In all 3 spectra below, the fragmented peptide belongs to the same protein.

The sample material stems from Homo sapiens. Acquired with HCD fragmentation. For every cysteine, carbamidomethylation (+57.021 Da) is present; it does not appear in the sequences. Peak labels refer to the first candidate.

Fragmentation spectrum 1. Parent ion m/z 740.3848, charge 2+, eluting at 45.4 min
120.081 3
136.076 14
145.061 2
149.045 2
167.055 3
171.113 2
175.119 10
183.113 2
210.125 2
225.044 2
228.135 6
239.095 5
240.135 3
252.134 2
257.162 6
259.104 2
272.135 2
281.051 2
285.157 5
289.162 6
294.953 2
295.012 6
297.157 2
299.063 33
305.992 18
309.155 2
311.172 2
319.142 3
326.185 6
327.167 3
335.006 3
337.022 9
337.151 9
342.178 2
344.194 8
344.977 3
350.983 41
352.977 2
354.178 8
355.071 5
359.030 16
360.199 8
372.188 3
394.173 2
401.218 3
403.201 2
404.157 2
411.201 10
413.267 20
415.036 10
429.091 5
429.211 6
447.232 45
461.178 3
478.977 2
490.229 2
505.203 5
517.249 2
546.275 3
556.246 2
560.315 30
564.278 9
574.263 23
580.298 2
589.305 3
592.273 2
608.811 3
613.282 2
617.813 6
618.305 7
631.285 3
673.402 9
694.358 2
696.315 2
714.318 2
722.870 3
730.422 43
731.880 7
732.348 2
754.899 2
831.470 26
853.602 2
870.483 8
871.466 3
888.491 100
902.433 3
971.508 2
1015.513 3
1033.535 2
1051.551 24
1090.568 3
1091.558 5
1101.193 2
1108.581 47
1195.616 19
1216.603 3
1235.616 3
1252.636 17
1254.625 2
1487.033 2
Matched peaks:
- y1, 175.119
- y2, 289.162
- y3, 360.199
- y4, 447.232
- y5, 560.315
- y6, 673.402
- y7, 730.422
- y8, 831.470
- y9, 888.491
- y10, 1051.551
- y11, 1108.581
- y12, 1195.616
- y13, 1252.636
- b3, 228.135
- b4, 285.157
- b5, 372.188
- b6, 429.211
- b7, 592.273
- b12, 1033.535
- y2-NH3, 272.135
- y9-H2O, 870.483
- y9-NH3, 871.466
- y11-H2O, 1090.568
- y11-NH3, 1091.558
- y11-NH3^2+, 546.275
- y12-H2O^2+, 589.305
- y13-NH3, 1235.616
- y13-H2O^2+, 617.813
- y13-NH3^2+, 618.305
- b3-H2O, 210.125
- b5-H2O, 354.178
- b6-H2O, 411.201
- b7-H2O, 574.263
- b8-H2O, 631.285
- b11-H2O, 902.433
- a4, 257.162
- a5, 344.194
- a6, 401.218
- a7, 564.278
- internal GS, 145.061
- internal GL, 171.113
- imm(Y), 136.076
Best hit: GGLGSGYGTGLLSANR [99%]

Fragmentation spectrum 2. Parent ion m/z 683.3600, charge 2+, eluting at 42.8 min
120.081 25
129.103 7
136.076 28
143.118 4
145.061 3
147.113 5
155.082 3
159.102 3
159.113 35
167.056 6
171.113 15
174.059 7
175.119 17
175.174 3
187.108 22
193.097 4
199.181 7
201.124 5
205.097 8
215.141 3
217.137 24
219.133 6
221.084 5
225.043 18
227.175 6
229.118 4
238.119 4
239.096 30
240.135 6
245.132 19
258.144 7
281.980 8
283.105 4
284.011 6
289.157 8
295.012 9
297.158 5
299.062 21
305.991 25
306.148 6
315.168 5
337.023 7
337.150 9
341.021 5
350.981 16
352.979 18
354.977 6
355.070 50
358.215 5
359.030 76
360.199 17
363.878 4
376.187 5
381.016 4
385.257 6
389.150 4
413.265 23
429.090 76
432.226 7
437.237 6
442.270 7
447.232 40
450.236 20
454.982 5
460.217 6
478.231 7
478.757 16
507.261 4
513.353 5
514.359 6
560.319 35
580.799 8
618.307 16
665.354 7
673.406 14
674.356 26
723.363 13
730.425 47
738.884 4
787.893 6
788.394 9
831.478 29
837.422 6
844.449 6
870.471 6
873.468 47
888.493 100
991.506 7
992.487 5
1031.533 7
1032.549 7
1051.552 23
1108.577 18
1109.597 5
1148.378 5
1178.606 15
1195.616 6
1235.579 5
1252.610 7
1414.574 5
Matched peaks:
- y1, 175.119
- y2, 289.157
- y3, 360.199
- y4, 447.232
- y5, 560.319
- y6, 673.406
- y7, 730.425
- y8, 831.478
- y9, 888.493
- y10, 1051.552
- y11, 1108.577
- y12, 1195.616
- y13, 1252.610
- b2, 171.113
- b3, 258.144
- b4, 315.168
- b5, 478.231
- y9-H2O, 870.471
- y13-NH3, 1235.579
- y13-NH3^2+, 618.307
- b3-H2O, 240.135
- b4-H2O, 297.158
- b5-H2O, 460.217
- b9-H2O, 788.394
- a2, 143.118
- a5, 450.236
- precursor-H2O^2+, 674.356
- imm(Y), 136.076
Best hit: LGSGYGTGLLSANR [99%]

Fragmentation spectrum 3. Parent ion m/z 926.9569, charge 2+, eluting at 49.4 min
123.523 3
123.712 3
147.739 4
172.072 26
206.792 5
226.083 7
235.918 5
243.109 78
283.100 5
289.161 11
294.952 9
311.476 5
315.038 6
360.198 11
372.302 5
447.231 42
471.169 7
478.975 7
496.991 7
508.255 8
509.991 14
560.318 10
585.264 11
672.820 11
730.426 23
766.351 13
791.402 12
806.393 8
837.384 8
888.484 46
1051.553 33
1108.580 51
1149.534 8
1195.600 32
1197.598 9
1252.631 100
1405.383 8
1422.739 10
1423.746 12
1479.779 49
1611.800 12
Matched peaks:
- y2, 289.161
- y3, 360.198
- y4, 447.231
- y5, 560.318
- y7, 730.426
- y9, 888.484
- y10, 1051.553
- y11, 1108.580
- y12, 1195.600
- y13, 1252.631
- y15, 1422.739
- y16, 1479.779
- b2, 172.072
- b3, 243.109
- b3-NH3, 226.083
- b6-NH3, 471.169
- y15 M+1, 1423.746
Best hit: NGAMGGLGSGYGTGLLSANR [99%]

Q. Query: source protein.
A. Transcription factor 4 (TCF4, P15884).

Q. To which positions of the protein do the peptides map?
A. NGAMGGLGSGYGTGLLSANR (427-446), GGLGSGYGTGLLSANR (431-446), LGSGYGTGLLSANR (433-446).

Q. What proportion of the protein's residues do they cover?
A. They cover 3% of the protein, 20 of its 667 residues.